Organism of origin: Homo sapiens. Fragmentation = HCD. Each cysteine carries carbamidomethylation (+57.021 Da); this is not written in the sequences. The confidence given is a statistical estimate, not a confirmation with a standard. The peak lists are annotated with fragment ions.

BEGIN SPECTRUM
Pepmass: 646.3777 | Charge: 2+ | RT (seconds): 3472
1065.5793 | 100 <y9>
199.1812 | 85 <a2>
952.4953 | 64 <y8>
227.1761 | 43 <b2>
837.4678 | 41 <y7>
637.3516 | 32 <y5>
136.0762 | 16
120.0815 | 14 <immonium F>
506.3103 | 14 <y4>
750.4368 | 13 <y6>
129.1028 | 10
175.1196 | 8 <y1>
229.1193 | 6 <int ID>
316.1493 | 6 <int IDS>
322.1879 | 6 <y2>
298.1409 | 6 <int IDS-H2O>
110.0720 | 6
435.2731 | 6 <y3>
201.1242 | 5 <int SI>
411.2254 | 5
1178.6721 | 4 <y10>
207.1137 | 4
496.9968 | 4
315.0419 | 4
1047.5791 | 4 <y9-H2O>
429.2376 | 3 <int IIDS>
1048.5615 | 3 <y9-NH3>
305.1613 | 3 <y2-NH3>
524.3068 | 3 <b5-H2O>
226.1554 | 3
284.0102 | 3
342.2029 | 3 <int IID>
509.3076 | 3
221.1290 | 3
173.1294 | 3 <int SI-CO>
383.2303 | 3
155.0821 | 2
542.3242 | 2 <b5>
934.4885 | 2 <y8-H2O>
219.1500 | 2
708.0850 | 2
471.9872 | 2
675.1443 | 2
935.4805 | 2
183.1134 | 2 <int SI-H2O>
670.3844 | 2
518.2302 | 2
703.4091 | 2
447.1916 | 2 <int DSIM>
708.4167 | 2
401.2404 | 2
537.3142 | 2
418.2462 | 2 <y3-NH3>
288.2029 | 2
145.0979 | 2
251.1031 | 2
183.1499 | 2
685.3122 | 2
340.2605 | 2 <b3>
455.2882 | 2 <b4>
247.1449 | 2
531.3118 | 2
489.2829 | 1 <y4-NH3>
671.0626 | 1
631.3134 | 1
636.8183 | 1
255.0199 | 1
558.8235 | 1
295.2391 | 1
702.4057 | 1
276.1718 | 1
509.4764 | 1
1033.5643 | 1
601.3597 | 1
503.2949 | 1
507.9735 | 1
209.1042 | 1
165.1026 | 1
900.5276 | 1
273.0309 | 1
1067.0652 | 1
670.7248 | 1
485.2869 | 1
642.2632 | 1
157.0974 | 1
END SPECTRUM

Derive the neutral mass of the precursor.
Neutral mass: 1290.741 Da; formula: (m/z − 1.00728) × 2.

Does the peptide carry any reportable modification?
No.

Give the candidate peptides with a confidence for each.
LIIDSIMALFR
Probability: 99%

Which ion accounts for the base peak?
The ion y9 gives the peak at m/z 1065.5793; it corresponds to the last 9 residues (IDSIMALFR), charge 1+.

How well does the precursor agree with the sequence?
The m/z calculates to 646.3758, so the error is +3.0 ppm.

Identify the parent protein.
Meiotic recombination protein DMC1/LIM15 homolog (DMC1, Q14565), residues 220 to 230.

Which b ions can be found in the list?
b2, b3, b4 and b5.